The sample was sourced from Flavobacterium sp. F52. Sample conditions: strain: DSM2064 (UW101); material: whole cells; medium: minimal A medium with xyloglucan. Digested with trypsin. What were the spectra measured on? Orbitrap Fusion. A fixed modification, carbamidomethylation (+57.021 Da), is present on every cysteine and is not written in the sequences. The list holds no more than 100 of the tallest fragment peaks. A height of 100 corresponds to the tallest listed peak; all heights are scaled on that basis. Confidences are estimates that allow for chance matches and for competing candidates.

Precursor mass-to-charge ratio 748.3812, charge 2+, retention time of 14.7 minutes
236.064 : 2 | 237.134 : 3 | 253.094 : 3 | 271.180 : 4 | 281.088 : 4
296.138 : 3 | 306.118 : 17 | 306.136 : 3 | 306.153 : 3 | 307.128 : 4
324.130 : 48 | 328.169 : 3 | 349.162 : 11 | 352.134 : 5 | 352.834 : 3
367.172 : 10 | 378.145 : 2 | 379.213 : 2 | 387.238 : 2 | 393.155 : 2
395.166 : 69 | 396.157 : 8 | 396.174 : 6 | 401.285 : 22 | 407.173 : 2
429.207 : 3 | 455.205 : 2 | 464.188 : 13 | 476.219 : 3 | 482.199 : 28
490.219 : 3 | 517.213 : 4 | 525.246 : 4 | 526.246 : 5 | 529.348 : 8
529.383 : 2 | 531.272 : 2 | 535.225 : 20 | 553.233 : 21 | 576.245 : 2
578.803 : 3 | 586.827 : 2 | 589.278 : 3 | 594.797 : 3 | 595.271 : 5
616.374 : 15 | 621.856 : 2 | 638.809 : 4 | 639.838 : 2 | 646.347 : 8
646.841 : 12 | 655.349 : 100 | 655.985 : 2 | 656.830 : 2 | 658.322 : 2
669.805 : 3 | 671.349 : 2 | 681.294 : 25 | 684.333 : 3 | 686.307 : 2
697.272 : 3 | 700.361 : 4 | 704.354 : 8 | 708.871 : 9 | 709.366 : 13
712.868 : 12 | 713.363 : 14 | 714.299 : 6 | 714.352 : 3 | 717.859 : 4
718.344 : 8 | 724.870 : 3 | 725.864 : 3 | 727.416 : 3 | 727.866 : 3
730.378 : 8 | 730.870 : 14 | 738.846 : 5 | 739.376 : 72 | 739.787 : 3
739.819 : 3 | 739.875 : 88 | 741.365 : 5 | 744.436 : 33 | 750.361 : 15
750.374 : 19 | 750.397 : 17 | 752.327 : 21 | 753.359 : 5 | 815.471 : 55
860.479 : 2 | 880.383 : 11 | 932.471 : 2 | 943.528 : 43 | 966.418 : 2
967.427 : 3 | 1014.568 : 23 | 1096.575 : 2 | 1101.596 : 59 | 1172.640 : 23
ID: ADHASAQAQSQLIR
Certainty: 0.99
Alternative assignments: none in contention
Mods: none | Elemental formula: C61H102N22O22 | Precursor mass error: -4.0 ppm | Bonds covered: 11 of 13 | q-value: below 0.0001 | Residues the ladder does not order: L12-R14
Ion assignments:
ion	m/z
y_12++	655.349
precursor-NH3++	739.875
precursor-H2O++	739.376
b_4	395.166
y_10	1101.596
y_7	815.471
b_3	324.130
y_8	943.528
y_6	744.436
b_5	482.199
b_7	681.294
y_9	1014.568
y_11	1172.640
y_3	401.285
b_8	752.327
b_6	553.233
b_6-H2O	535.225
b_3-H2O	306.118
y_5	616.374
b_5-H2O	464.188
y_13++	712.868
y_12-NH3++	646.841
b_9	880.383
a_4	367.172
y_13-NH3++	704.354
y_4	529.348
y_12-H2O++	646.347
y_2-NH3	271.180
b_10	967.427
internal-DH	253.094
a_3	296.138
y_6-NH3	727.416
y_11++	586.827